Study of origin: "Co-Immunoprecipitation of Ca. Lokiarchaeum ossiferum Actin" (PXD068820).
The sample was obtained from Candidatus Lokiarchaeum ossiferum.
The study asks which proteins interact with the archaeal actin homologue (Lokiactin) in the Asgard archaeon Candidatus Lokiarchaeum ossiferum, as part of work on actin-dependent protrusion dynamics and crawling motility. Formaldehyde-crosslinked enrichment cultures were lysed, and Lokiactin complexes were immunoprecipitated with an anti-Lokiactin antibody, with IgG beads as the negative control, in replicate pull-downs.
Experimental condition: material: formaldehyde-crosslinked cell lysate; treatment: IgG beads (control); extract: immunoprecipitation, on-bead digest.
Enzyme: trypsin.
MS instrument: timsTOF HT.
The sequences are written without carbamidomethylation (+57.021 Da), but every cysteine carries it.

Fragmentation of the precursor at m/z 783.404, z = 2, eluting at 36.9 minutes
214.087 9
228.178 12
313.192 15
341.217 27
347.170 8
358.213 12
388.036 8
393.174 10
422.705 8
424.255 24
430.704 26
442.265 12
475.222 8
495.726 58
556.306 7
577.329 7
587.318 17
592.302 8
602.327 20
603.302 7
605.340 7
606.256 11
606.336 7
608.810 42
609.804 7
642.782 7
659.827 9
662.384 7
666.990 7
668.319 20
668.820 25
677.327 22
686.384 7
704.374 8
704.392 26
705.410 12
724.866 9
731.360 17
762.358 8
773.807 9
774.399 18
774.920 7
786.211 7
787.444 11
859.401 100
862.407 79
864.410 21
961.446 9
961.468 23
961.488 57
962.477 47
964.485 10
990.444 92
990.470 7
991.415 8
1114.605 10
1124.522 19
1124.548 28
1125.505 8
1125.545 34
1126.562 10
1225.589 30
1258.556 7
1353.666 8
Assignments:
* 602.327 = y(5)+
* 731.360 = y(6)+ +E
* 862.407 = y(7)+ +M
* 961.468 = y(8)+ +V
* 1124.548 = y(9)+ +Y
* 1225.589 = y(10)+ +T
* 1353.666 = y(11)+ +Q
* 677.327 = y(11)++
* 341.217 = b(3)+ +VIQ
* 442.265 = b(4)+ +T
* 605.340 = b(5)+ +Y
* 704.392 = b(6)+ +V
* 964.485 = b(8)+ +ME
* 422.705 = y(7)-H2O++
* 668.319 = y(11)-H2O++
* 668.820 = y(11)-NH3++
* 724.866 = y(12)-H2O++
* 424.255 = b(4)-H2O+
* 587.318 = b(5)-H2O+
* 686.384 = b(6)-H2O+
* 774.399 = precursor-H2O++
* 393.174 = int QTY
* 1125.545 = y(9)+ isotope
Peptide call: VIQTYVMENNNLK (prob. 99%)
Formula: C68H112N18O22S
Monoisotopic mass: 1564.7919 Da
Share of listed intensity explained: 39%
Order not fixed by the main ion series: V1-I2, N9-K13